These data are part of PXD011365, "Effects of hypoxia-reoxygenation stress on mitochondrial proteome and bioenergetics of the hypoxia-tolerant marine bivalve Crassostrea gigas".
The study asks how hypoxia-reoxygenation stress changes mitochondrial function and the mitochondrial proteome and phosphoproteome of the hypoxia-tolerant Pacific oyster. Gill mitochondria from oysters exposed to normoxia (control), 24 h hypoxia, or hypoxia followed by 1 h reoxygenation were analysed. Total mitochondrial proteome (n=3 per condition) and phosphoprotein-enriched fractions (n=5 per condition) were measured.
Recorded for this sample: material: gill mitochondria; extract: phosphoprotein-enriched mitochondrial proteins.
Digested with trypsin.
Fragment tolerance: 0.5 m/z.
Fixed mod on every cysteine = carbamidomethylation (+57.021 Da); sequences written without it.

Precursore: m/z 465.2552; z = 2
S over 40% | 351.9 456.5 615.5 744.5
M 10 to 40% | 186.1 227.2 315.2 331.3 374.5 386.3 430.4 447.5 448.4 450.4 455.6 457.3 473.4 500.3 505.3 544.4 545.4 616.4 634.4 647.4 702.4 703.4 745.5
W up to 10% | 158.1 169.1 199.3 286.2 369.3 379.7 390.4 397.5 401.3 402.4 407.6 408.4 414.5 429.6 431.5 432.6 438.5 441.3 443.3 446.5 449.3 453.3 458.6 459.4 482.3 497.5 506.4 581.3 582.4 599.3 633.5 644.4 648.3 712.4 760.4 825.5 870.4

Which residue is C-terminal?
Lysine, K.

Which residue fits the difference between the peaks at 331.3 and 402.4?
Gap 71.1: alanine (A), residue mass 71.0.

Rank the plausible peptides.
1. NAEAAAALAK: 0.99

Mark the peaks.
| m/z | ion |
|---|---|
| 456.5 | precursor-H2O^2 |
| 744.5 | y8 |
| 615.5 | y7 |
| 186.1 | b2 |
| 544.4 | y6 |
| 331.3 | y3 |
| 315.2 | b3 |
| 386.3 | b4 |
| 616.4 | y7 M+1 |
| 745.5 | y8 M+1 |
| 500.3 | a6 |
| 473.4 | y5 |
| 581.3 | b7-H2O |
| 402.4 | y4 |
| 408.4 | y9^2 |
| 158.1 | a2 |
| 599.3 | b7 |
| 712.4 | b8 |
| 169.1 | b2-NH3 |
| 369.3 | b4-NH3 |